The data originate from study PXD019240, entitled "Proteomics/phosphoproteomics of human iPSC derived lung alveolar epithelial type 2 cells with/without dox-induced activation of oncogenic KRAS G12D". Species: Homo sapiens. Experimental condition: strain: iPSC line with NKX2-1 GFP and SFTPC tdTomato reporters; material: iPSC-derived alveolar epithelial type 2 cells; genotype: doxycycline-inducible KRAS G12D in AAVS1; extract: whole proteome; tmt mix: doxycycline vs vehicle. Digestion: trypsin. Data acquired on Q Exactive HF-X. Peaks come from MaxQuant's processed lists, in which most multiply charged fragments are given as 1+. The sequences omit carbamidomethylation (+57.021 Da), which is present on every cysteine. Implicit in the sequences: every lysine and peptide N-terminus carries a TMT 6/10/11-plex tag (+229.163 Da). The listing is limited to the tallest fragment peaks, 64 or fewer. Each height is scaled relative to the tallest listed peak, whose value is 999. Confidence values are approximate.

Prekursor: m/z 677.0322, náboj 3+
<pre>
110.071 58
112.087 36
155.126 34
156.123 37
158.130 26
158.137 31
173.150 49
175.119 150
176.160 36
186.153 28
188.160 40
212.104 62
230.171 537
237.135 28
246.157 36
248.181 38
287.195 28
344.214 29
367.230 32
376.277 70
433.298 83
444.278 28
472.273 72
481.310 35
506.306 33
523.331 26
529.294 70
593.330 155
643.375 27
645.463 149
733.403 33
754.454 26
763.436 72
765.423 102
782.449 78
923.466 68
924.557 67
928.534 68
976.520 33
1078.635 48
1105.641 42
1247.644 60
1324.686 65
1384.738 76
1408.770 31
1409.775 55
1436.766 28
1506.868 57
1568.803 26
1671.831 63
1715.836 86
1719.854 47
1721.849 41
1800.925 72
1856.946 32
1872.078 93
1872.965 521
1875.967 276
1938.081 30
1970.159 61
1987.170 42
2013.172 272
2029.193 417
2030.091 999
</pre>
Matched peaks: 376.277 = y1, 433.298 = y2, 593.330 = y3, 763.436 = y5, 923.466 = y6, 1247.644 = y9, 287.195 = b1, 344.214 = b2, 472.273 = b3, 529.294 = b4, 782.449 = b6, 1436.766 = b12, 765.423 = b6-NH3, 976.520 = b8-NH3, 444.278 = a3, 754.454 = a6, 1408.770 = a12, 112.087 = R-NH3 immonium, 230.171 = tag ion
Plausible peptides:
- GGQGPRPNICGICGK, probability 0.99
Modified residues: only the fixed ones | Calculated mass: 2028.0763 Da | Precursor mass error: -0.7 ppm | Intensity explained: 26% | Cleavages seen: 10 of 14 | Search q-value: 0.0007 | Source protein: Zinc finger protein 768 (ZNF768, Q9H5H4) | Residues: 254-268 | Neutral mass: 2028.075 Da